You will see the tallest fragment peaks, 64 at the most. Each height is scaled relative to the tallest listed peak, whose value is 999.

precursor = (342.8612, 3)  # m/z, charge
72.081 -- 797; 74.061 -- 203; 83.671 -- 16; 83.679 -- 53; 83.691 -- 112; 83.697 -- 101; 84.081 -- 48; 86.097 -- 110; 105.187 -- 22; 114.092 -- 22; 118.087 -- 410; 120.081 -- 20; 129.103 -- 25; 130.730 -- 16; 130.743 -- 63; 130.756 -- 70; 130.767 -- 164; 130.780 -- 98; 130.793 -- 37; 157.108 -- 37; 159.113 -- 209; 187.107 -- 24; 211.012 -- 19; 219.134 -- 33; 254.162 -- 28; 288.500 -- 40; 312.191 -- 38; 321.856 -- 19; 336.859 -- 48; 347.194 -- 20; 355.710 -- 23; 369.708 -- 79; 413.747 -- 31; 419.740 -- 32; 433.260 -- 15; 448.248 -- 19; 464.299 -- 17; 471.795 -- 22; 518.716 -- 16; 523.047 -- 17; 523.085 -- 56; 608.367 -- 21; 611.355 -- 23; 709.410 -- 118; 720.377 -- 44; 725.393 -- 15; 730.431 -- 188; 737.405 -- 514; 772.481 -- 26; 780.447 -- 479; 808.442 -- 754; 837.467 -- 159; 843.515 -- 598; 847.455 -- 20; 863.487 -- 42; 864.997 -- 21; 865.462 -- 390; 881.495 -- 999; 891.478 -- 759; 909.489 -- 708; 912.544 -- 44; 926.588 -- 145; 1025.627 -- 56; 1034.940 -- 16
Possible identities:
1. RPRPTEATV (99%)
Cleavages seen: 5 of 8
Taxon: Homo sapiens
Stretches of unproven order: R1-P2, R3-T5
Marked peaks:
ion	m/z
immonium V	72.081
immonium T	74.061
y1+	118.087
y2+	219.134
b2+	254.162
p-H2O+++	336.859
b5+	608.367
a6+	709.410
b6-NH3+	720.377
b6+	737.405
a7+	780.447
b7+	808.442
a8+	881.495
b8-H2O+	891.478
b8+	909.489

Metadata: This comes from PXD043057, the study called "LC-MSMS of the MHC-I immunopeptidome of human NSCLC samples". The sample comes from Homo sapiens. The sample: material: lung tumor tissue; clinical group: non-small cell lung carcinoma; extract: MHC class I immunoprecipitation (W6/32), eluted peptides. Digestion: none; peptides measured without protease treatment. The experiment used orbitrap as its mass spectrometer.